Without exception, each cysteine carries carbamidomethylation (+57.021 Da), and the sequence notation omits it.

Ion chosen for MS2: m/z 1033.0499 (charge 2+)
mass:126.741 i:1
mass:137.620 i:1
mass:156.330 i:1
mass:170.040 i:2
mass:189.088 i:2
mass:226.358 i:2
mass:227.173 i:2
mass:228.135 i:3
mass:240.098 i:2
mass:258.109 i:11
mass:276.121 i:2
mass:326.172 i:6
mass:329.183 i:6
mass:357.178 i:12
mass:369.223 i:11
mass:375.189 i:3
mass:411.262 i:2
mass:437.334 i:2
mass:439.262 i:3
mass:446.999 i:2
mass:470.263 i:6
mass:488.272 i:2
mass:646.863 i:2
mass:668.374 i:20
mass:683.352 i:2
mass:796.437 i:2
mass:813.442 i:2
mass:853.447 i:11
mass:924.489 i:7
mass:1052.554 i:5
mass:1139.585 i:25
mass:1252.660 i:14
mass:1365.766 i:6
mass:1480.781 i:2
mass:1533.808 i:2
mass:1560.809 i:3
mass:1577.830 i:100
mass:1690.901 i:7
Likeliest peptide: TSSVLPDLLSQAGQPTTPPR, confident, 99%
Modifications: none; Formula: C89H149N25O31; Bond coverage: 15 of 19; Observed mass: 2064.085 Da
Assignments:
369.223  y3
470.263  y4
668.374  y6
796.437  y7
853.447  y8
924.489  y9
1052.554  y10
1139.585  y11
1252.660  y12
1365.766  y13
1480.781  y14
1577.830  y15
1690.901  y16
189.088  b2
276.121  b3
375.189  b4
488.272  b5
813.442  b8
1560.809  y15-NH3
258.109  b3-H2O
357.178  b4-H2O
326.172  internal-LPD
329.183  internal-LSQ

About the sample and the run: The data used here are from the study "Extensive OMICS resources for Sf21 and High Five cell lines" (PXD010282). Species listed for the study: Spodoptera frugiperda and Trichoplusia ni. Recorded for this sample: strain: High Five; material: cells; extract: tryptic peptides, high pH reversed-phase prefractionated; method: MaxQuant Andromeda peak list, HCD FTMS. Digest: trypsin. Charge deconvolution was applied to those fragments whose charge was readable.